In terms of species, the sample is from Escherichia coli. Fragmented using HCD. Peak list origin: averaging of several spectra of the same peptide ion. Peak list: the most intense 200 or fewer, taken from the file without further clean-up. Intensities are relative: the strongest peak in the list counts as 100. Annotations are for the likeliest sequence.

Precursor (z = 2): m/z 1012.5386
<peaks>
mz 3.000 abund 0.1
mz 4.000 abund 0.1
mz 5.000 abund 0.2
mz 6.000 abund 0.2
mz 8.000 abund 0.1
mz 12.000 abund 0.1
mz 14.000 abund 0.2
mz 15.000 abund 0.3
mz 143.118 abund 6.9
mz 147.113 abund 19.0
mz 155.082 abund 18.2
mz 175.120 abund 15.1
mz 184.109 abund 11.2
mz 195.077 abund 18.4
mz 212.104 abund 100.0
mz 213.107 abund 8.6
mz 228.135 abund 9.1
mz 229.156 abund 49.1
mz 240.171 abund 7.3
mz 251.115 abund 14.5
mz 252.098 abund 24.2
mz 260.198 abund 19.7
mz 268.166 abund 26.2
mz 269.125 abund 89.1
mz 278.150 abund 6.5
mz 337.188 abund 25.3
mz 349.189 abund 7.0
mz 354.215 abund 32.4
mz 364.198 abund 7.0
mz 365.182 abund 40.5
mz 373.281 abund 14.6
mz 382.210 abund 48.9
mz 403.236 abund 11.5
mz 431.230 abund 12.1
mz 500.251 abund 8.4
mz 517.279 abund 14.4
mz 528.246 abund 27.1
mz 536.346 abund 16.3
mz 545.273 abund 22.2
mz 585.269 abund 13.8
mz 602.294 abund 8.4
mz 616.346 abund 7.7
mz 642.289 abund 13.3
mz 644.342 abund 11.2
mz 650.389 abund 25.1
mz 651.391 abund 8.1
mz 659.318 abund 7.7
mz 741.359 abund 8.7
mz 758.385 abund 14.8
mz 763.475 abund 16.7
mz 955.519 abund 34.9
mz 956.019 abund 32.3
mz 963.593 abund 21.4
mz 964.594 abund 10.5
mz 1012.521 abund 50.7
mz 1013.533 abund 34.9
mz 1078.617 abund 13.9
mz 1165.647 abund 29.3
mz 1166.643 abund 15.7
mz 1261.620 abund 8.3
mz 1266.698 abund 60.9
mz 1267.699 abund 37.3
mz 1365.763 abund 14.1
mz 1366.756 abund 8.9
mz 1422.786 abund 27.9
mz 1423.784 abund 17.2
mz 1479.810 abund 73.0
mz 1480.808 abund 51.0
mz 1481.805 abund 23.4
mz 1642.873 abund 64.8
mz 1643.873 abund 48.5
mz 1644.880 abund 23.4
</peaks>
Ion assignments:
147.113	y1
155.082	int. PG
184.109	a2
195.077	b2-NH3
212.104	b2
213.107	b2 M+1
228.135	int. LN
251.115	b3-H2O
252.098	b3-NH3
260.198	y2
268.166	int. PGL
269.125	b3
354.215	a4
364.198	b4-H2O
365.182	b4-NH3
373.281	y3
382.210	b4
431.230	int. PGLY
517.279	a5
528.246	b5-NH3
536.346	y4
545.273	b5
585.269	b6-NH3
602.294	b6
642.289	b7-NH3
650.389	y5
651.391	y5 M+1
659.318	b7
741.359	b8-NH3
758.385	b8
763.475	y6
955.519	y18 2+
956.019	y18 2+ M+1
963.593	y8
964.594	y8 M+1
1078.617	y9
1165.647	y10
1166.643	y10 M+1
1261.620	b13
1266.698	y11
1267.699	y11 M+1
1365.763	y12
1366.756	y12 M+1
1422.786	y13
1423.784	y13 M+1
1479.810	y14
1480.808	y14 M+1
1481.805	y14 M+2
1642.873	y15
1643.873	y15 M+1
1644.880	y15 M+2
Proposed peptide: NPGLYGGVTSDSLLNYLIK
Estimated confidence: 0.99
Modifications: none
Intensity explained: 85%
Stretches of unproven order: S12-L13